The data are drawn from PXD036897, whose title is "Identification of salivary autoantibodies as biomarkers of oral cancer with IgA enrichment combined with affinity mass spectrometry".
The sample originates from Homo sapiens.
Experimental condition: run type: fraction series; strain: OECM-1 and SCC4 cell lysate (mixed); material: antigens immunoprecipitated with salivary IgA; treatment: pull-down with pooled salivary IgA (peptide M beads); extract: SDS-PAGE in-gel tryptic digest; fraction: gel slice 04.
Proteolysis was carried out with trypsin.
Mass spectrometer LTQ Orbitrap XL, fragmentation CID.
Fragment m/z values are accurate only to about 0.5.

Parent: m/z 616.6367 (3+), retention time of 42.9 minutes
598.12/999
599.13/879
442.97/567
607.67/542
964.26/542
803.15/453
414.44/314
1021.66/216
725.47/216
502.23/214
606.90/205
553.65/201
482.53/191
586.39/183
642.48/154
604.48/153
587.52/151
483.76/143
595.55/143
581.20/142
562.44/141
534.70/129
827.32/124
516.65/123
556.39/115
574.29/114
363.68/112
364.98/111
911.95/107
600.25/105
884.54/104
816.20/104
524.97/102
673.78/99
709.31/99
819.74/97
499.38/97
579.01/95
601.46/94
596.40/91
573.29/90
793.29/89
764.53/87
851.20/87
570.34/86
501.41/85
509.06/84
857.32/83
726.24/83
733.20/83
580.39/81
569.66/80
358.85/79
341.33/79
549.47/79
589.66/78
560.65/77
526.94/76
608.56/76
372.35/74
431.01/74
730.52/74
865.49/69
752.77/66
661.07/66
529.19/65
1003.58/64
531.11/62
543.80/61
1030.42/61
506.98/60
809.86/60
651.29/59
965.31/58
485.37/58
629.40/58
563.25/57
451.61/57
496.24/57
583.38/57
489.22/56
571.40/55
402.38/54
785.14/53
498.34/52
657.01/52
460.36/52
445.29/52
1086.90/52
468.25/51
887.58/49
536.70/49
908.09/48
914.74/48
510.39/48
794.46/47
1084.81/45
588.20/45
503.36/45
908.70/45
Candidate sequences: {"GSVTFHC[Trioxidation]ALGPEVANVAK": "80%"}
Fragment matches: 414.44 -> y8++ | 442.97 -> y9++ | 482.53 -> b9++ | 499.38 -> y10++ | 502.23 -> y5+ | 503.36 -> y5+ isotope | 534.70 -> y11++ | 673.78 -> b13++ | 709.31 -> b14++ | 803.15 -> y15++ | 827.32 -> y8+ | 851.20 -> b8+ or b17++ | 884.54 -> y9+ | 964.26 -> b9+ | 965.31 -> b9+ isotope